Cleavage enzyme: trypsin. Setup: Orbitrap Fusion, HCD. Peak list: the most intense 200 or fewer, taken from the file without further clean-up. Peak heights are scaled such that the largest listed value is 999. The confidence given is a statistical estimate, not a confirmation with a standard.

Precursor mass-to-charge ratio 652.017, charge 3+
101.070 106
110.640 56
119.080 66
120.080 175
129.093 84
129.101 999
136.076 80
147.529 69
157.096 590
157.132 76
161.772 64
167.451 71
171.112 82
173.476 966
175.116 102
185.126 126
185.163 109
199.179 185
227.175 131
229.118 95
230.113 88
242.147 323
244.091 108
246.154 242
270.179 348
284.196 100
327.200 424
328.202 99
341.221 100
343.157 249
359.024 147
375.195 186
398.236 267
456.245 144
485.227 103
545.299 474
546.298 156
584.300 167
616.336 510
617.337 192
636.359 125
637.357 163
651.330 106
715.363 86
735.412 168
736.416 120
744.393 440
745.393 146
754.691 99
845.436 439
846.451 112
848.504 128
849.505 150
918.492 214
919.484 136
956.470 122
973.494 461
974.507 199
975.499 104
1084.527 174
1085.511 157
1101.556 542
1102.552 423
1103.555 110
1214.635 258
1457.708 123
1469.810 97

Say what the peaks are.
175.116: y1
246.154: y2
375.195: y3
545.299: y5
616.336: y6
744.393: y7
845.436: y8
973.494: y9
1101.556: y10
1214.635: y11
1457.708: y13
157.096: b1
270.179: b2
327.200: b3
398.236: b4
956.470: y9-17
1084.527: y10-17
129.101: a1
171.112: int. IG
230.113: int. QT
242.147: int. QI
244.091: int. DQ
343.157: int. VDQ
485.227: int. DQIQ
101.070: Imm-Q
328.202: b3 13C
546.298: y5 13C
617.337: y6 13C
745.393: y7 13C
1102.552: y10 13C
1103.555: y10 13C2

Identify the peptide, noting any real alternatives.
(carb)-IIGAVDQIQQTQAGLEAR
Match probability: 85%
Not ruled out: none in contention

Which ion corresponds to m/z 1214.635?
m/z 1214.635 represents y11, namely the last 11 residues (IQQTQAGLEAR), charge 1+.